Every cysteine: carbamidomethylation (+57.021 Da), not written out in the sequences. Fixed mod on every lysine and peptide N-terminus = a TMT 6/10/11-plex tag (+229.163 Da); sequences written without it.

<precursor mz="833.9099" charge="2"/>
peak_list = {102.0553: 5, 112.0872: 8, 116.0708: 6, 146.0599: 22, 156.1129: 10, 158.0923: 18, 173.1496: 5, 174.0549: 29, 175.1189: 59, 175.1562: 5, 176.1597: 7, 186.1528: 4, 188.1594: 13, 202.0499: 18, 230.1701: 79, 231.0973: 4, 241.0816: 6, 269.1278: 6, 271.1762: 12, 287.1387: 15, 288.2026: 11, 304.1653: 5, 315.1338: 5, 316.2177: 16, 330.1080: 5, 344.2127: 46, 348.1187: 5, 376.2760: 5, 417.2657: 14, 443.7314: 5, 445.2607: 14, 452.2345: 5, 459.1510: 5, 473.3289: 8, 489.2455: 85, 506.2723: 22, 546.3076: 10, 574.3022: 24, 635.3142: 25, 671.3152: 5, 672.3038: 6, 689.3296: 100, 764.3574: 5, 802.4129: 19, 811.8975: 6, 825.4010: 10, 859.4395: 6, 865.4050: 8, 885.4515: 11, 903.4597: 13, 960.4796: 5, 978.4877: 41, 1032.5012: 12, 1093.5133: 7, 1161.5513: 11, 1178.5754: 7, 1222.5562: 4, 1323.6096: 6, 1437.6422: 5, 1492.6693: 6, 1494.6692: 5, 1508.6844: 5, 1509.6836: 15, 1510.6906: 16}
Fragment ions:
175.1189	y1
288.2026	y2
506.2723	y3
635.3142	y4
764.3574	y5
865.4050	y6
978.4877	y7
1093.5133	y8
1222.5562	y9
1323.6096	y10
344.2127	b1
445.2607	b2
574.3022	b3
689.3296	b4
802.4129	b5
903.4597	b6
1032.5012	b7
1161.5513	b8
158.0923	y1-NH3
271.1762	y2-NH3
489.2455	y3-NH3
960.4796	y7-H2O
671.3152	b4-H2O
672.3038	b4-NH3
885.4515	b6-H2O
316.2177	a1
417.2657	a2
546.3076	a3
825.4010	p-NH3++
231.0973	internal TE
330.1080	internal EW[Dioxidation]-H2O
348.1187	internal EW[Dioxidation]
102.0553	E immonium
112.0872	R-NH3 immonium
230.1701	cleaved tag
Peptide call: NTEDLTEEW[Dioxidation]LR 90%
Chemical formula: C68[13C]4H112N17[15N]O27; Theoretical neutral mass: 1665.8049 Da; Share of listed intensity explained: 74%; Protein: Glia maturation factor beta (Gmfb, Q9CQI3); Residues: 125-135; Order not fixed by the main ion series: none

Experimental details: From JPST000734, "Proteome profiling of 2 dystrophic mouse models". In terms of species, the sample is from Mus musculus. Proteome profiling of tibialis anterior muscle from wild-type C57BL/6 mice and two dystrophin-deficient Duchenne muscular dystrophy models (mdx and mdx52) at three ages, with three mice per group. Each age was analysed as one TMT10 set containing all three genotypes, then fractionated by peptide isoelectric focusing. Recorded for this sample: strain: C57BL/6 background; material: tibialis anterior muscle; health: mixed: healthy and Duchenne muscular dystrophy models; time: 16 weeks of age; multiplexed genotypes: wild type, mdx, mdx52 (3 mice each); fraction: IEF fraction 15. Proteins were digested with trypsin. Fragmentation was carried out by HCD, with Q Exactive as the instrument.